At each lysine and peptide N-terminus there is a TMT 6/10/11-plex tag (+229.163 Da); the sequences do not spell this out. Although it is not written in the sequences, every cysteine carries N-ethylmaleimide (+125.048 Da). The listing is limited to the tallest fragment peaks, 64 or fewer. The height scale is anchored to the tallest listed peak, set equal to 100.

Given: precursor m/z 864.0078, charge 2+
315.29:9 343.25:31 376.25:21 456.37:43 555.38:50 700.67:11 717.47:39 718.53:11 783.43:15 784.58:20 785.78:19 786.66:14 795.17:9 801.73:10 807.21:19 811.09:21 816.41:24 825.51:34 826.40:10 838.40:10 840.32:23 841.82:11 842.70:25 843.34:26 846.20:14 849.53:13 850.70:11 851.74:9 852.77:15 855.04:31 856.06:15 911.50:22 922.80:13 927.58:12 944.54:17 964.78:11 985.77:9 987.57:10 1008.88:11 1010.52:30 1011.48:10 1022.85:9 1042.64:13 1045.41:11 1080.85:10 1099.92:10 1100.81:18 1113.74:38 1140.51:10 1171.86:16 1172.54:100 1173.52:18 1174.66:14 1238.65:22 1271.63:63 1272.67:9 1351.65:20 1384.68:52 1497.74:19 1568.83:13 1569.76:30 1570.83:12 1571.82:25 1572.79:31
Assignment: LLVCQVCIK, probability 0.99
Modified residues: only the fixed ones | Theoretical neutral mass: 1725.9927 Da | Error: +4.8 ppm | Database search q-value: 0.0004 | From protein: cGMP-inhibited 3',5'-cyclic phosphodiesterase 3B (Pde3b, Q61409)
What each peak is:
315.29:9 [a(1)+] 343.25:31 [b(1)+] 376.25:21 [y(1)+] 456.37:43 [b(2)+] 555.38:50 [b(3)+] 700.67:11 [?] 717.47:39 [y(3)+] 718.53:11 [y(3)+ M+1] 783.43:15 [b(4)+] 784.58:20 [?] 785.78:19 [?] 786.66:14 [?] 795.17:9 [?] 801.73:10 [?] 807.21:19 [?] 811.09:21 [?] 816.41:24 [y(4)+] 825.51:34 [?] 826.40:10 [?] 838.40:10 [?] 840.32:23 [?] 841.82:11 [?] 842.70:25 [?] 843.34:26 [?] 846.20:14 [?] 849.53:13 [?] 850.70:11 [?] 851.74:9 [?] 852.77:15 [?] 855.04:31 [precursor-H2O++] 856.06:15 [?] 911.50:22 [b(5)+] 922.80:13 [?] 927.58:12 [?] 944.54:17 [y(5)+] 964.78:11 [?] 985.77:9 [?] 987.57:10 [?] 1008.88:11 [?] 1010.52:30 [b(6)+] 1011.48:10 [b(6)+ M+1] 1022.85:9 [?] 1042.64:13 [?] 1045.41:11 [?] 1080.85:10 [?] 1099.92:10 [?] 1100.81:18 [?] 1113.74:38 [?] 1140.51:10 [?] 1171.86:16 [?] 1172.54:100 [y(6)+] 1173.52:18 [y(6)+ M+1] 1174.66:14 [?] 1238.65:22 [b(7)+] 1271.63:63 [y(7)+] 1272.67:9 [y(7)+ M+1] 1351.65:20 [b(8)+] 1384.68:52 [y(8)+] 1497.74:19 [?] 1568.83:13 [?] 1569.76:30 [?] 1570.83:12 [?] 1571.82:25 [?] 1572.79:31 [?]

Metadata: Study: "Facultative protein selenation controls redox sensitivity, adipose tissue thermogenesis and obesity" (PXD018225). Origin (species): Mus musculus. Enzyme: trypsin. Which instrument and fragmentation? LTQ Orbitrap Velos and CID. Fragment tolerance: 0.5 m/z.